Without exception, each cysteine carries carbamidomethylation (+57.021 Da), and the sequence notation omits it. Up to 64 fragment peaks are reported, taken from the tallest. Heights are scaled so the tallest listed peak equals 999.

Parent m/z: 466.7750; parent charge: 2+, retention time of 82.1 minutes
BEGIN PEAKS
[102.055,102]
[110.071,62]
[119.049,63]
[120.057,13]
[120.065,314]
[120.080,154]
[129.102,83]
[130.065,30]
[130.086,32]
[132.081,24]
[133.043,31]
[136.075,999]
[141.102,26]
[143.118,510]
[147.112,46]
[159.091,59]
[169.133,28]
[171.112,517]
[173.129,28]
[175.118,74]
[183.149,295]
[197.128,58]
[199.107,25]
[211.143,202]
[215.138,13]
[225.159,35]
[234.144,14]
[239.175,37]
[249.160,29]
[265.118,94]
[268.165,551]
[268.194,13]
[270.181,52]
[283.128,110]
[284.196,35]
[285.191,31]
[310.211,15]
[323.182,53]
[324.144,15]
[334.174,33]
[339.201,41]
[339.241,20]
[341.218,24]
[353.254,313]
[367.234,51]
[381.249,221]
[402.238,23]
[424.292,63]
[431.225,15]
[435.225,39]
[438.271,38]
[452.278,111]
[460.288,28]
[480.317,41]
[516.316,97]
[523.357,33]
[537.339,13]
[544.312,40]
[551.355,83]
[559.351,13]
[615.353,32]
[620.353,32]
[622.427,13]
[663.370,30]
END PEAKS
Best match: AVVPLGLYT
Estimated probability: 0.99
Close rivals: none close
PTMs: none
Elemental formula: C45H73N9O12
Error: -2.6 ppm
Intensity explained: 69%
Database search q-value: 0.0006
Cleavage: one end was not made by the enzyme
Residues whose order the peaks leave open: A1-V2
Fragment assignments:
BEGIN PEAKS
[102.055,102] y(1)-H2O
[110.071,62] unknown
[119.049,63] unknown
[120.057,13] unknown
[120.065,314] y(1)
[120.080,154] unknown
[129.102,83] unknown
[130.065,30] unknown
[130.086,32] unknown
[132.081,24] unknown
[133.043,31] unknown
[136.075,999] imm(Y)
[141.102,26] unknown
[143.118,510] a(2)
[147.112,46] unknown
[159.091,59] unknown
[169.133,28] VP-CO internal
[171.112,517] b(2)
[173.129,28] unknown
[175.118,74] unknown
[183.149,295] PL-CO internal
[197.128,58] VP internal
[199.107,25] unknown
[211.143,202] PL internal
[215.138,13] unknown
[225.159,35] unknown
[234.144,14] unknown
[239.175,37] unknown
[249.160,29] unknown
[265.118,94] y(2)-H2O
[268.165,551] PLG internal
[268.194,13] unknown
[270.181,52] b(3)
[283.128,110] y(2)
[284.196,35] LGL internal
[285.191,31] unknown
[310.211,15] VPL internal
[323.182,53] unknown
[324.144,15] unknown
[334.174,33] GLY internal
[339.201,41] unknown
[339.241,20] a(4)
[341.218,24] unknown
[353.254,313] unknown
[367.234,51] b(4)
[381.249,221] PLGL internal
[402.238,23] unknown
[424.292,63] unknown
[431.225,15] unknown
[435.225,39] y(4)-H2O
[438.271,38] unknown
[452.278,111] unknown
[460.288,28] unknown
[480.317,41] b(5)
[516.316,97] unknown
[523.357,33] unknown
[537.339,13] b(6)
[544.312,40] PLGLY internal
[551.355,83] unknown
[559.351,13] unknown
[615.353,32] unknown
[620.353,32] unknown
[622.427,13] unknown
[663.370,30] y(6)
END PEAKS

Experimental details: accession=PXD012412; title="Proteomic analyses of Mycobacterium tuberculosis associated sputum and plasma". The study's record names Mycobacterium tuberculosis and Homo sapiens. Sample details: extract: FASP tryptic digest. enzyme=trypsin. Acquisition: HCD on Q Exactive.